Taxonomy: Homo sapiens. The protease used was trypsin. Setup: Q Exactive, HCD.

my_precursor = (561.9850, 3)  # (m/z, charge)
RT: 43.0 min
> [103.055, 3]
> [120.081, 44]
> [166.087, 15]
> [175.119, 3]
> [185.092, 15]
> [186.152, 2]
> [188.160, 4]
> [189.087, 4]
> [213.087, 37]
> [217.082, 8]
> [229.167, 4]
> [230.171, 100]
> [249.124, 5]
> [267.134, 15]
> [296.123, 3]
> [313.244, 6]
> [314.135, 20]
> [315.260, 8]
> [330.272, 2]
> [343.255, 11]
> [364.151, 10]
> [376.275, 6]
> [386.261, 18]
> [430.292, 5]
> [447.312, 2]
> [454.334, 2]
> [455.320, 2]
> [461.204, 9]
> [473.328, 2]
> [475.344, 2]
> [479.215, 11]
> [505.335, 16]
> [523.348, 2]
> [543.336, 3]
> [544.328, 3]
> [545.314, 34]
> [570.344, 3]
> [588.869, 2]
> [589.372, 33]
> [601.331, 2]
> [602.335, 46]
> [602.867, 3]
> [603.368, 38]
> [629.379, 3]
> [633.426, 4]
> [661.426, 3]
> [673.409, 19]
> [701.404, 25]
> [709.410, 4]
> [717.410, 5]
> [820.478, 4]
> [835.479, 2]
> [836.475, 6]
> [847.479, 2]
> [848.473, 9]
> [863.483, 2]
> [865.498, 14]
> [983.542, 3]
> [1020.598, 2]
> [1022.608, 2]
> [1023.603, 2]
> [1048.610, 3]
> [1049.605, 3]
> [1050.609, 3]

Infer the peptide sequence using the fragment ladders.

A neutral mass of 1682.933 Da follows from the precursor at m/z 561.9850 with charge 3+.

With water plus a proton (19.018) as the starting point, the y ladder from the C-terminus reads:
y1 166.087: +147.069 = F
y2 267.134: +101.047 = T
y4 479.215: +212.081 = a gap that could be D + P
y5 836.475: +357.260 = K(+229.16)
y6 983.542: +147.067 = F
From the final y ion to the whole peptide (MH+): 700.40 = a stretch that the mass alone does not identify

Reading the b ions from the N-terminus, with a proton (1.007) as the start:
b1 343.255: +342.248 = L/I with the terminal +229.16
b3 545.314: +202.059 = a gap that could be A + M, or D + S
b4 602.335: +57.021 = G
b5 701.404: +99.069 = V
b6 848.473: +147.069 = F

That gives (tmt)-L<gap 202.059>GVFK(tmt)<gap 212.081>TF; these steps do not settle the rest. L stands for leucine or isoleucine, which have the same mass.

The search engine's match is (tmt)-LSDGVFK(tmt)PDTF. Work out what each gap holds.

Gap 202.059 -> SD (202.059)
Gap 212.081 -> PD (212.080)
The peptide's calculated mass is 1682.929 Da.

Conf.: very strong, 99%
Fragment ions: 230.17 = cleaved tag; 602.34 = b4; 120.08 = imm. F; 603.37 = b7^2; 213.09 = int(PD); 545.31 = b3; 701.40 = b5; 314.14 = int(PDT); 673.41 = a5; 505.34 = int(FK(tmt)); 185.09 = int(PD-CO); 267.13 = y2; 166.09 = y1; 343.26 = b1; 479.22 = y4; 364.15 = y3-H2O; 848.47 = b6; 461.20 = y4-H2O; 315.26 = a1; 217.08 = int(DT); 836.48 = y5; 249.12 = y2-H2O; 717.41 = int(FK(tmt)PD); 709.41 = b9^2; 189.09 = int(DT-CO); 820.48 = a6; 983.54 = y6; 661.43 = int(GVFK(tmt)); 296.12 = int(PDT-H2O); 570.34 = int(K(tmt)PD); 455.32 = int(K(tmt)P)